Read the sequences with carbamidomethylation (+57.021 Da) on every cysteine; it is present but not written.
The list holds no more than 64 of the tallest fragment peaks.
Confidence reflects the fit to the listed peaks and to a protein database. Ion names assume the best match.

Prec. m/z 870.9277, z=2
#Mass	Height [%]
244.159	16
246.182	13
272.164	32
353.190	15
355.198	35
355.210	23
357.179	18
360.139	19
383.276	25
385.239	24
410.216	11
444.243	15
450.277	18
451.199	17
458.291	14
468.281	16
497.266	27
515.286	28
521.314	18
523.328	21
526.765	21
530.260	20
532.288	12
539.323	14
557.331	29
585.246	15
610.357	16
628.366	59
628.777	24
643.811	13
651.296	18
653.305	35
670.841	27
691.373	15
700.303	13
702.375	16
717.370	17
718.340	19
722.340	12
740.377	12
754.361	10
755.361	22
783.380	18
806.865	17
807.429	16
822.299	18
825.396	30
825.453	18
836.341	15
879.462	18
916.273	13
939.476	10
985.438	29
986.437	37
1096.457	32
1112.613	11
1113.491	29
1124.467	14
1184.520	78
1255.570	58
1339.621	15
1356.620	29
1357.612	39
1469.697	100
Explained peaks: 1469.697 is y13; 1184.520 is y10; 628.366 is b7; 1255.570 is y11; 1357.612 is y12 M+1; 653.305 is y5; 1096.457 is y9-NH3; 272.164 is b3; 825.396 is y7; 985.438 is y8; 1113.491 is y9; 1356.620 is y12; 557.331 is b6; 385.239 is b4; 783.380 is y14-NH3++; 468.281 is b5-H2O; 610.357 is b7-H2O; 539.323 is b6-H2O; 246.182 is y2; 754.361 is y6
Sequence: SAILTAAQCATYDEVK
Probability: 99%
Other candidates: none in contention
Modified residues: only the fixed ones | Theoretical neutral mass: 1739.8400 Da | Error: +0.5 ppm | Bond coverage: 10 of 15 | Source protein: Mitochondrial substrate carrier protein (CHLRE_15g641200v5, A8JHJ5) | Neutral mass: 1739.841 Da | Residues whose order the peaks leave open: S1-I3, Y12-E14, V15-K16

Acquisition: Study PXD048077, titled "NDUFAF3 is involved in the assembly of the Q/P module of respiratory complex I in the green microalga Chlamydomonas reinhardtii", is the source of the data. The origin of the sample is Chlamydomonas reinhardtii. Recorded for this sample: material: purified mitochondria; extract: immunoprecipitation eluate. The digest was prepared with trypsin. Measured on Q Exactive.